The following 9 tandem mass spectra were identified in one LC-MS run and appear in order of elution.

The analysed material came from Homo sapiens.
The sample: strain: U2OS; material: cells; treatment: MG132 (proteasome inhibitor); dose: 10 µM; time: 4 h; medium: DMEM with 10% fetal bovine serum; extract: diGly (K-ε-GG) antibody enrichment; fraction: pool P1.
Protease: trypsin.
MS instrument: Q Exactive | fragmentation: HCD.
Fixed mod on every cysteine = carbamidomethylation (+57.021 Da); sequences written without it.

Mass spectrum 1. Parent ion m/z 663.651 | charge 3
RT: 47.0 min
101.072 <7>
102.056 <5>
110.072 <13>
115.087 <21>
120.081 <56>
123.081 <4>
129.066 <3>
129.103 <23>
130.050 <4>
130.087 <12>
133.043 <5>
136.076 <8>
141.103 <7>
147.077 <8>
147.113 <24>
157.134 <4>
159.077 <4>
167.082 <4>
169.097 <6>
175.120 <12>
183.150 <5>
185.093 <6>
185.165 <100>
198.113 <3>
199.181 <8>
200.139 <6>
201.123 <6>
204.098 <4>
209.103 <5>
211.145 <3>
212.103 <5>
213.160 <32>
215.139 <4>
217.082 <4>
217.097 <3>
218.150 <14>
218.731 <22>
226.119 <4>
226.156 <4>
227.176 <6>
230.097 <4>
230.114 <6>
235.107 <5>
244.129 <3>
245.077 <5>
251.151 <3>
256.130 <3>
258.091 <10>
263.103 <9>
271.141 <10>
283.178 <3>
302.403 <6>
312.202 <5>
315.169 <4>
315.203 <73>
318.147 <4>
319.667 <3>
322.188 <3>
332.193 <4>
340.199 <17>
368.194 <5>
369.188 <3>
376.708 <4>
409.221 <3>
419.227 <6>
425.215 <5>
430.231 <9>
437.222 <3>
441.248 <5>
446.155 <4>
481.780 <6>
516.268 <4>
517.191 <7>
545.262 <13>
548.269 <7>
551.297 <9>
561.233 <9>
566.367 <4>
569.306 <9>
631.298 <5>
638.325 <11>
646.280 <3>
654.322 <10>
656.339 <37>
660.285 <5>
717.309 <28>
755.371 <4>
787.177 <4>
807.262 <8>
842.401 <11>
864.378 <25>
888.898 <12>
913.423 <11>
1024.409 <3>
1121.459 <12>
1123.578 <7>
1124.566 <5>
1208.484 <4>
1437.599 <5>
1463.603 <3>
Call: LVPK[GG]TQSPCFGDDDPAK
P(correct): 0.99
Elemental formula: C85H133N23O30S
Cleavages seen: 13 of 16
Source protein: Secernin-1 (SCRN1, Q12765)
Protein positions: 316-332
Observed mass: 1987.931 Da
Peak identities:
147.113: y1
218.150: y2
315.203: y3
430.231: y4
545.262: y5
660.285: y6
717.309: y7
864.378: y8
1024.409: y9
1121.459: y10
561.233: y10^2
1208.484: y11
1437.599: y13
888.898: y15^2
213.160: b2
129.103: y1-H2O
130.087: y1-NH3
200.139: y2-H2O
201.123: y2-NH3
185.165: a2
141.103: internal PA-CO
167.082: internal SP-H2O
169.097: internal PA
185.093: internal SP
212.103: internal TQ-H2O
230.097: internal PC-CO
230.114: internal TQ
258.091: internal PC
312.202: internal PK[GG]-CO
340.199: internal PK[GG]
441.248: internal PK[GG]T
569.306: internal PK[GG]TQ
656.339: internal PK[GG]TQS
101.072: imm. Q
120.081: imm. F
133.043: imm. C(cam)

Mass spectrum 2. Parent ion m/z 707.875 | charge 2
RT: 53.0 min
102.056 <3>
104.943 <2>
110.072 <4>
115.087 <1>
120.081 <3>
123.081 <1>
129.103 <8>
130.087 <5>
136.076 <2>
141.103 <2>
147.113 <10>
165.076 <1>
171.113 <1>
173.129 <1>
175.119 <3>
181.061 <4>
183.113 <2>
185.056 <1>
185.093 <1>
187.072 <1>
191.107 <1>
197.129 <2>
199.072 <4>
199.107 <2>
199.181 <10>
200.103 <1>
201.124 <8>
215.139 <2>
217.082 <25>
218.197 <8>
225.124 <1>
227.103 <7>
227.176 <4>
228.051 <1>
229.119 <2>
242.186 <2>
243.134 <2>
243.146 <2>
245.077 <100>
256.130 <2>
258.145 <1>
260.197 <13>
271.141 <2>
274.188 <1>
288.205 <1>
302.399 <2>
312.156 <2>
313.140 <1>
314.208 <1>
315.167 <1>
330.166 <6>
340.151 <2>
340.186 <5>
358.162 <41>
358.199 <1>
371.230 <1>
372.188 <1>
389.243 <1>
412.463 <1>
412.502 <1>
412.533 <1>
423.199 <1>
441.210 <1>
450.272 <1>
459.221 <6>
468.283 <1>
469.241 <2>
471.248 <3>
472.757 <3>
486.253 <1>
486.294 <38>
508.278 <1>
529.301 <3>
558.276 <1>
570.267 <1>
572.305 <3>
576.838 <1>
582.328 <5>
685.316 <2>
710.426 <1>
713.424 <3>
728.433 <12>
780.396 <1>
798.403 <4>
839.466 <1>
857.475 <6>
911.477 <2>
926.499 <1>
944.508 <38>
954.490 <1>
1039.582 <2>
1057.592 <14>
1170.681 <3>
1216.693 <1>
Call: DELLSEK[GG]PEIK
P(correct): 0.99
Elemental formula: C61H103N15O23
Cleavages seen: 9 of 10
Source protein: Nuclear factor 1 B-type (NFIB, O00712)
Protein positions: 59-69
Observed mass: 1413.735 Da
Peak identities:
147.113: y1
260.197: y2
389.243: y3
486.294: y4
728.433: y5
857.475: y6
944.508: y7
472.757: y7^2
1057.592: y8
529.301: y8^2
1170.681: y9
245.077: b2
358.162: b3
471.248: b4
558.276: b5
129.103: y1-H2O
130.087: y1-NH3
242.186: y2-H2O
371.230: y3-H2O
468.283: y4-H2O
710.426: y5-H2O
839.466: y6-H2O
926.499: y7-H2O
1039.582: y8-H2O
576.838: y9-H2O^2
340.151: b3-H2O
217.082: a2
330.166: a3
173.129: internal LS-CO
183.113: internal LS-H2O
199.107: internal PE-CO
199.181: internal LL-CO
201.124: internal LS
215.139: internal EL-CO
225.124: internal EL-H2O
227.103: internal PE
227.176: internal LL
243.134: internal EL
314.208: internal LLS
340.186: internal PEI
372.188: internal EK[GG]
441.210: internal SEK[GG]-H2O
459.221: internal SEK[GG]
469.241: internal EK[GG]P
572.305: internal LSEK[GG]
582.328: internal K[GG]PEI
102.056: imm. E

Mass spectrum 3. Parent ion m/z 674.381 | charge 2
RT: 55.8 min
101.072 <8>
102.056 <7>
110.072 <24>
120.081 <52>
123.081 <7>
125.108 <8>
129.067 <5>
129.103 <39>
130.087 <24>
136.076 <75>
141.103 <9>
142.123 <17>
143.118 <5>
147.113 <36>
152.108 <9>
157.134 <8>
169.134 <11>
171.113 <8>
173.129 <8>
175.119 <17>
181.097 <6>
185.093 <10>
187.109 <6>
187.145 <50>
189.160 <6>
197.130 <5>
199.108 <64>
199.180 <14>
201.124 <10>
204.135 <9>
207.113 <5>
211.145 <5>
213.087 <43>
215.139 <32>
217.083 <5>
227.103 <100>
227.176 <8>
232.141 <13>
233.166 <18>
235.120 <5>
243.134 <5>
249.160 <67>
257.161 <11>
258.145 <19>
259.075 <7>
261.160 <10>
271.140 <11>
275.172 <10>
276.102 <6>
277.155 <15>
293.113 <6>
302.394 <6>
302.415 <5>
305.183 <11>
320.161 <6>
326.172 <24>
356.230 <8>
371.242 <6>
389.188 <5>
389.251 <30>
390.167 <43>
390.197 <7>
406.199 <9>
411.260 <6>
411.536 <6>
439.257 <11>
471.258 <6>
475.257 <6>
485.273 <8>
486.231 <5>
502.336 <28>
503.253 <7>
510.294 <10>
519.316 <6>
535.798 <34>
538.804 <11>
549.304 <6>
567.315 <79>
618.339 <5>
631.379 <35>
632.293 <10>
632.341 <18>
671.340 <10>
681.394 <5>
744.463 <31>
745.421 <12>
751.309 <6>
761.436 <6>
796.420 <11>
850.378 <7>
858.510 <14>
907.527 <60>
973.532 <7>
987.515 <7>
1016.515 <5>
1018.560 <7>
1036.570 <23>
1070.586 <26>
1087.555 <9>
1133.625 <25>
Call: LTPEYLELK[GG]K
P(correct): 0.99
Elemental formula: C62H102N14O19
Cleavages seen: 8 of 9
Source protein: Erlin-1 (ERLIN1, O75477)
Protein positions: 278-287
Observed mass: 1346.747 Da
Peak identities:
147.113: y1
389.251: y2
502.336: y3
631.379: y4
744.463: y5
907.527: y6
1036.570: y7
1133.625: y8
567.315: y8^2
215.139: b2
129.103: y1-H2O
130.087: y1-NH3
371.242: y2-H2O
1018.560: y7-H2O
197.130: b2-H2O
187.145: a2
390.167: internal PEY
406.199: internal EYL
485.273: internal ELK[GG]
503.253: internal PEYL
632.293: internal PEYLE
102.056: imm. E
136.076: imm. Y

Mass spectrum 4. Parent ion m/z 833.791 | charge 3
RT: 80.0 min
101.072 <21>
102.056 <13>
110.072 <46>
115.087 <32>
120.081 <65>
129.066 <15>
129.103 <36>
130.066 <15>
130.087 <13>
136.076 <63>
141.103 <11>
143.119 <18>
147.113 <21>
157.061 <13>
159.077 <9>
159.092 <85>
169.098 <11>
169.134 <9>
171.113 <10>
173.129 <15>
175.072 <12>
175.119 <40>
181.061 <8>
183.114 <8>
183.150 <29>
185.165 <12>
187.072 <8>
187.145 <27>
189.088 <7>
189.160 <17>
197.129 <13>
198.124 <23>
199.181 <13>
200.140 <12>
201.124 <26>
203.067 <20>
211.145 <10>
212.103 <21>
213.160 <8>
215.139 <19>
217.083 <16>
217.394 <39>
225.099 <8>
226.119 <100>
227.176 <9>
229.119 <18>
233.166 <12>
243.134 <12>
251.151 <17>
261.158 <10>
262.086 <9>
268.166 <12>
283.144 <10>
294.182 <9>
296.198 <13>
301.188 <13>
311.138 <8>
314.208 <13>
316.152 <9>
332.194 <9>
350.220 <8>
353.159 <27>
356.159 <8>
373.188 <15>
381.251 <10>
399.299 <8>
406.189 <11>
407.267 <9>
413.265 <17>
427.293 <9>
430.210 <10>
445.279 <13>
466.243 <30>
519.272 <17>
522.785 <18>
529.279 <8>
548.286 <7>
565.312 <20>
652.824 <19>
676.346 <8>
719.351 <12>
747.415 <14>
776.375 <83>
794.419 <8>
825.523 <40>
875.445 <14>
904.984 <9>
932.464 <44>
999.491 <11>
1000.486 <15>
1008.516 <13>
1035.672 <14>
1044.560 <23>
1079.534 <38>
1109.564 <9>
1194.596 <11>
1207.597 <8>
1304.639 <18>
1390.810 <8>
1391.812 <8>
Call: SDLDSK[GG]VHLPNGSPIPAVLLANK
P(correct): 0.90
Elemental formula: C110H183N31O35
Cleavages seen: 9 of 22
Source protein: Ras-related protein Rab-32 (RAB32, Q13637)
Protein positions: 122-144
Observed mass: 2498.351 Da
Peak identities:
147.113: y1
261.158: y2
332.194: y3
445.279: y4
825.523: y8
413.265: y8^2
1390.810: y14
203.067: b2
316.152: b3
430.210: b7^2
1109.564: b9
129.103: y1-H2O
130.087: y1-NH3
175.072: a2
110.072: imm. H
1391.812: y14 isotope
Probable second peptide in the scan: TNHLVTVEGGWPQFGVGAEICAR (3+), giving y1 175.119, b3 353.159, y3 406.189, b4 466.243, y4 519.272, b5 565.312, y6 719.351, y7 776.375, y8 875.445, y9 932.464, b10 1008.516, y10 1079.534, b11 1194.596, y11 1207.597, y12 1304.639

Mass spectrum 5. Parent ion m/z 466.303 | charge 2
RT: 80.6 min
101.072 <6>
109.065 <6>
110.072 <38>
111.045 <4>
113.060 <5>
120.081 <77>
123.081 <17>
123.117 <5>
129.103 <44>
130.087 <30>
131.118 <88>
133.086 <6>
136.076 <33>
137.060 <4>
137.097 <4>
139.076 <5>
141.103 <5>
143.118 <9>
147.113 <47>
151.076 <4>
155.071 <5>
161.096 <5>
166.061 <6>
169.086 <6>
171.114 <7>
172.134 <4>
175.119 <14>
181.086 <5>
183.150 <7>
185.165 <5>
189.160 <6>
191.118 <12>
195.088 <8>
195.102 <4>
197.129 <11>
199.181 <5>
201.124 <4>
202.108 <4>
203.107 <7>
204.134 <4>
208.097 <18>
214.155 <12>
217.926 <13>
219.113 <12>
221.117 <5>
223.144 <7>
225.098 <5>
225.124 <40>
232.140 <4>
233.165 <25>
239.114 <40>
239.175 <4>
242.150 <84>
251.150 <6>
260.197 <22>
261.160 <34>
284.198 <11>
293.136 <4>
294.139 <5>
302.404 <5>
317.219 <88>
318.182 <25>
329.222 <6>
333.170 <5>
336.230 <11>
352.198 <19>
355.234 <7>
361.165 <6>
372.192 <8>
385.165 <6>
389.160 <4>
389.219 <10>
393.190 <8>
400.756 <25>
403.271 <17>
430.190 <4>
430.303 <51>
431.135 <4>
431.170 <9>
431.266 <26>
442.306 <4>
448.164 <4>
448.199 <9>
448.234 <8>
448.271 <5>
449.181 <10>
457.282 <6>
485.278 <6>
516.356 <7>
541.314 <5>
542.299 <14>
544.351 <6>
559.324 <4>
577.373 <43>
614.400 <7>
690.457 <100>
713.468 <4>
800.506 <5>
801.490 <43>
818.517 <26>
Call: IQLFIGLK
P(correct): 0.99
Elemental formula: C46H78N10O10
Cleavages seen: 7 of 7
Source protein: BLOC-2 complex member HPS3 (HPS3, Q969F9)
Protein positions: 429-436
Observed mass: 930.591 Da
Peak identities:
147.113: y1
260.197: y2
317.219: y3
430.303: y4
577.373: y5
690.457: y6
818.517: y7
242.150: b2
355.234: b3
129.103: y1-H2O
130.087: y1-NH3
801.490: y7-NH3
225.124: b2-NH3
485.278: b4-NH3
214.155: a2
143.118: internal IG-CO
171.114: internal IG
233.165: internal LF-CO
261.160: internal LF
284.198: internal IGL
318.182: internal FIG
389.219: internal QLF
431.266: internal LFIG
101.072: imm. Q
120.081: imm. F

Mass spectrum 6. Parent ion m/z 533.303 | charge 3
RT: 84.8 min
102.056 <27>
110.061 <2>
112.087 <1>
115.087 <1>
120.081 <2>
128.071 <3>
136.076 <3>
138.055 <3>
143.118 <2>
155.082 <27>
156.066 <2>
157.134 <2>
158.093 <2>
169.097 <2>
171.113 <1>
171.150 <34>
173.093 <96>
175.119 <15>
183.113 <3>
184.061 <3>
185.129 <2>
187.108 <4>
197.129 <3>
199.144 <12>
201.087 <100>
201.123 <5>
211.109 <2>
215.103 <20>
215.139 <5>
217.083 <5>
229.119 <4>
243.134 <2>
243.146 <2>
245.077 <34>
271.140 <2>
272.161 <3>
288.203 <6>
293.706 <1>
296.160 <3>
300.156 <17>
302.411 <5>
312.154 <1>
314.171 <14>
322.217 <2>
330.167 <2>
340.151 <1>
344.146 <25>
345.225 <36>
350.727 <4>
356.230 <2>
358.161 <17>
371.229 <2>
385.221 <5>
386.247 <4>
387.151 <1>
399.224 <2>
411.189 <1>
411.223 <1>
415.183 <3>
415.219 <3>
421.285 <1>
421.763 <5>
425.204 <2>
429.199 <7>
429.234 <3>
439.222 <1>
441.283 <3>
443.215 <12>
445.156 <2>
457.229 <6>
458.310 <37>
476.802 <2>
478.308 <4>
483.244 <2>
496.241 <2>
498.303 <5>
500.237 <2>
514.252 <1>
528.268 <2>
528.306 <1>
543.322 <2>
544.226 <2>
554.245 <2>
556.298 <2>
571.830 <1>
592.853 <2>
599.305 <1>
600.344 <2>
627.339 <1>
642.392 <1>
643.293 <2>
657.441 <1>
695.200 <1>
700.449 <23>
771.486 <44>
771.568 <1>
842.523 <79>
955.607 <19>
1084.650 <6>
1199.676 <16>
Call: AEVVDEIAAK[GG]LGLR
P(correct): 0.99
Elemental formula: C69H120N20O23
Cleavages seen: 12 of 13
Source protein: Nuclear protein localization protein 4 homolog (NPLOC4, Q8TAT6)
Protein positions: 293-306
Observed mass: 1596.887 Da
Peak identities:
175.119: y1
288.203: y2
345.225: y3
458.310: y4
700.449: y5
350.727: y5^2
771.486: y6
386.247: y6^2
842.523: y7
421.763: y7^2
955.607: y8
478.308: y8^2
1084.650: y9
1199.676: y10
600.344: y10^2
201.087: b2
300.156: b3
399.224: b4
514.252: b5
643.293: b6
627.339: b11^2
158.093: y1-NH3
441.283: y4-NH3
496.241: b5-H2O
173.093: a2
272.161: a3
371.229: a4
143.118: internal LG-CO
157.134: internal IA-CO
171.113: internal LG
171.150: internal VV-CO
185.129: internal IA
187.108: internal VD-CO
199.144: internal VV
201.123: internal EV-CO
211.109: internal EV-H2O
215.103: internal VD
215.139: internal EI-CO
217.083: internal DE-CO
229.119: internal EV
243.134: internal EI
245.077: internal DE
314.171: internal VVD
340.151: internal DEI-H2O
344.146: internal VDE
356.230: internal K[GG]L
358.161: internal DEI
385.221: internal AAK[GG]
429.199: internal DEIA
443.215: internal EVVD
457.229: internal VDEI
498.303: internal IAAK[GG]
102.056: imm. E
112.087: imm. R-NH3

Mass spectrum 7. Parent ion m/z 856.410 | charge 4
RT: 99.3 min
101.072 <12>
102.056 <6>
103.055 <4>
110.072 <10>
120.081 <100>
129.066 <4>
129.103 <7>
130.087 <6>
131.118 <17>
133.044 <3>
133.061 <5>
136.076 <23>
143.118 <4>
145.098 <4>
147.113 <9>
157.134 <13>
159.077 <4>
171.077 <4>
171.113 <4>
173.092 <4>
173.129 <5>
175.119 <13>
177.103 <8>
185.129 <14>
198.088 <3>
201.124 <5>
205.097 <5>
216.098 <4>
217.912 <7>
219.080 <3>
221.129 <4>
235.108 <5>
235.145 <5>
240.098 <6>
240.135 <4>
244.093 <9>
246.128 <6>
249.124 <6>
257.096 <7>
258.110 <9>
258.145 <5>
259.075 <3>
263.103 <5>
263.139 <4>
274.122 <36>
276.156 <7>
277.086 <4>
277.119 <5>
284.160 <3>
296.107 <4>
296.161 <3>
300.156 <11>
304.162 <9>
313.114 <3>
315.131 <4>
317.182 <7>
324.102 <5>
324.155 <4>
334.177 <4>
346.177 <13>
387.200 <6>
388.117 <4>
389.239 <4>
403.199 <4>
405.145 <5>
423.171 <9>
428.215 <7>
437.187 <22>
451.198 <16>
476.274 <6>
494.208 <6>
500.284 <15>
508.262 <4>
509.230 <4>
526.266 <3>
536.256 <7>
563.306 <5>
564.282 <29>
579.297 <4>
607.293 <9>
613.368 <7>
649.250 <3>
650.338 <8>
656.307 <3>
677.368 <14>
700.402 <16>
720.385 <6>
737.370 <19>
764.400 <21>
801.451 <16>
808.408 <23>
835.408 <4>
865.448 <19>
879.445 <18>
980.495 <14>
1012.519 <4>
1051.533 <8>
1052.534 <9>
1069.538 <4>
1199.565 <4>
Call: LSDQCTGLQGFLVFHSFGGGTGSGFTSLLM[Oxidation]ER
P(correct): 0.90
Elemental formula: C150H228N40O48S2
Cleavages seen: 11 of 31
Source protein: Tubulin alpha-4A chain (TUBA4A, P68366)
Protein positions: 125-156
Observed mass: 3421.611 Da
Peak identities:
175.119: y1
304.162: y2
451.198: y3
564.282: y4
677.368: y5
764.400: y6
865.448: y7
1012.519: y8
1069.538: y9
607.293: y11^2
201.124: b2
387.200: y3-CH4SO
500.284: y4-CH4SO
613.368: y5-CH4SO
700.402: y6-CH4SO
801.451: y7-CH4SO
1051.533: y9-H2O
526.266: y9-H2O^2
173.129: a2
198.088: internal GGT-H2O
216.098: internal GGT
101.072: imm. Q
102.056: imm. E
110.072: imm. H
120.081: imm. F
133.044: imm. C(cam)
1052.534: y9-H2O isotope
Probable second peptide in the scan: LCYVALDFEQEM[Oxidation]ATAASSSSLEK (3+), giving y1 147.113, b2 274.122, y2 276.156, y3 389.239, b3 437.187, y4 476.274, b4 536.256, y5 563.306, y6 650.338, y7 737.370, y8 808.408, b7 835.408, y9 879.445, y10 980.495

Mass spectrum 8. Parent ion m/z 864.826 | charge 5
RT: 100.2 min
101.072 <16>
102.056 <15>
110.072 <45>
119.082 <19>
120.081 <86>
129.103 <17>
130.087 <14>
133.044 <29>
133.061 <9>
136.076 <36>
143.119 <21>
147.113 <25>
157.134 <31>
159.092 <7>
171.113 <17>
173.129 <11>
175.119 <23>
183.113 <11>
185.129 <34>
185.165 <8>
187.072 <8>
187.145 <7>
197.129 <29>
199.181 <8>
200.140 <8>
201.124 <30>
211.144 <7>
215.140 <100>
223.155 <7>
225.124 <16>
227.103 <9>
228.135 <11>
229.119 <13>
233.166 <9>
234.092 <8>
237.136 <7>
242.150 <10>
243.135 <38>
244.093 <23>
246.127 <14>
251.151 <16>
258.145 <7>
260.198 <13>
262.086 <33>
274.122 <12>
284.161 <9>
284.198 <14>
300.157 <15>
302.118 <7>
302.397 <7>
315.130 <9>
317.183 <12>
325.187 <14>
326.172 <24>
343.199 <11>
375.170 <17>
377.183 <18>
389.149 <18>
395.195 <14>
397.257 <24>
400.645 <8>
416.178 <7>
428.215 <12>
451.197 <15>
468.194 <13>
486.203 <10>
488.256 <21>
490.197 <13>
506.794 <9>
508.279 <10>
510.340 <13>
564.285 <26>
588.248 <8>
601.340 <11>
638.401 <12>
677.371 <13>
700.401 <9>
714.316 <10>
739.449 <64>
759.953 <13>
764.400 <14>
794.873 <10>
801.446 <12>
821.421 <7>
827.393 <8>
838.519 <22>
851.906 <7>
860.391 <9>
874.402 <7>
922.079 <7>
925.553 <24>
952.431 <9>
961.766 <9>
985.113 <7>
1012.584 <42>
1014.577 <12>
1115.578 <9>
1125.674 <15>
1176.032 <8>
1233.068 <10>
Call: ELTCLDLSCCK[GG]LGDEHELLEHLTNEALSSVTQLHLK
P(correct): 0.90
Elemental formula: C182H299N51O64S3
Cleavages seen: 11 of 35
Source protein: Leucine-rich repeat-containing protein 42 (LRRC42, Q9Y546)
Protein positions: 174-209
Observed mass: 4319.094 Da
Peak identities:
147.113: y1
260.198: y2
397.257: y3
510.340: y4
638.401: y5
739.449: y6
838.519: y7
925.553: y8
1012.584: y9
506.794: y9^2
1125.674: y10
243.135: b2
129.103: y1-H2O
130.087: y1-NH3
225.124: b2-H2O
326.172: b3-H2O
486.203: b4-H2O
714.316: b6-H2O
827.393: b7-H2O
102.056: a1
215.140: a2
315.130: internal NEA
325.187: internal TQL-H2O
343.199: internal TQL
375.170: internal LTC
389.149: internal CLD
416.178: internal TNEA
428.215: internal NEAL
488.256: internal LTCL
490.197: internal TCLD
101.072: imm. Q
110.072: imm. H
133.044: imm. C(cam)

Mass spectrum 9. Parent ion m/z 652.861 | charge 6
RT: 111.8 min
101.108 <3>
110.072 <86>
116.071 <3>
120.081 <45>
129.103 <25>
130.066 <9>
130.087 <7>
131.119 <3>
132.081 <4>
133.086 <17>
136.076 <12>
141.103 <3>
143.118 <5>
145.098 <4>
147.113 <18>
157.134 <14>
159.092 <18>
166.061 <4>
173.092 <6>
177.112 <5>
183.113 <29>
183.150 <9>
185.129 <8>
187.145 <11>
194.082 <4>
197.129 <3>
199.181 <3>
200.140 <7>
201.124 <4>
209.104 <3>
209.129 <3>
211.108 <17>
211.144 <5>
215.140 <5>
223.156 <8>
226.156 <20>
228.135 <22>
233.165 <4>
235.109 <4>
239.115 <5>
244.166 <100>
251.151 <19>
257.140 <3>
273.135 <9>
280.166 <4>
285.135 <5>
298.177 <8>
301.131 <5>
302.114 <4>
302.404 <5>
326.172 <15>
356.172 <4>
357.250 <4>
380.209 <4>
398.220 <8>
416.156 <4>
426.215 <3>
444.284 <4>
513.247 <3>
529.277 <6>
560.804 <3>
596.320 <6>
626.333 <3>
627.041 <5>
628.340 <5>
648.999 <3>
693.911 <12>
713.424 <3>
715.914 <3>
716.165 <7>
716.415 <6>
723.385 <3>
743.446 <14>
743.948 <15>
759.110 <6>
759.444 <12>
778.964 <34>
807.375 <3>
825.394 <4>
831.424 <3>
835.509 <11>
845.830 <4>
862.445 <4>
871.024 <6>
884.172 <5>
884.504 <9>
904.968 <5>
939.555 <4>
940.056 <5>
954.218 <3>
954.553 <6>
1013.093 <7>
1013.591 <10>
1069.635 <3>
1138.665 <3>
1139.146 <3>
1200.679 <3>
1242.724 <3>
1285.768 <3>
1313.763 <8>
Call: LNWDLHTATPLDFLHIFHAIAVSTRPQLLFSLPK
P(correct): 0.99
Elemental formula: C186H283N47O46
Cleavages seen: 17 of 33
Source protein: Cyclin-I (CCNI, Q14094)
Protein positions: 138-171
Observed mass: 3911.122 Da
Peak identities:
147.113: y1
244.166: y2
357.250: y3
444.284: y4
693.911: y12^2
743.446: y13^2
778.964: y14^2
835.509: y15^2
871.024: y16^2
939.555: y17^2
1013.093: y18^2
1069.635: y19^2
713.424: y19^3
759.110: y20^3
845.830: y22^3
884.172: y23^3
954.218: y25^3
228.135: b2
129.103: y1-H2O
130.087: y1-NH3
226.156: y2-H2O
211.108: b2-NH3
200.140: a2
145.098: internal TA-CO
157.134: internal AI-CO
173.092: internal TA
183.113: internal SL-H2O
183.150: internal PL-CO
185.129: internal AI
201.124: internal SL
209.104: internal HA
211.144: internal PL
223.156: internal LH-CO
235.109: internal FS
239.115: internal HT
251.151: internal LH
257.140: internal FH-CO
273.135: internal NW-CO
280.166: internal SLP-H2O
285.135: internal FH
298.177: internal SLP
301.131: internal NW
302.114: internal WD
326.172: internal PLD
356.172: internal FHA
398.220: internal FLH
416.156: internal NWD
513.247: internal DFLH
723.385: internal PLDFLH
101.108: imm. K
110.072: imm. H
120.081: imm. F
159.092: imm. W
743.948: y13^2 isotope
759.444: y20^3 isotope
884.504: y23^3 isotope
940.056: y17^2 isotope
954.553: y25^3 isotope
1013.591: y18^2 isotope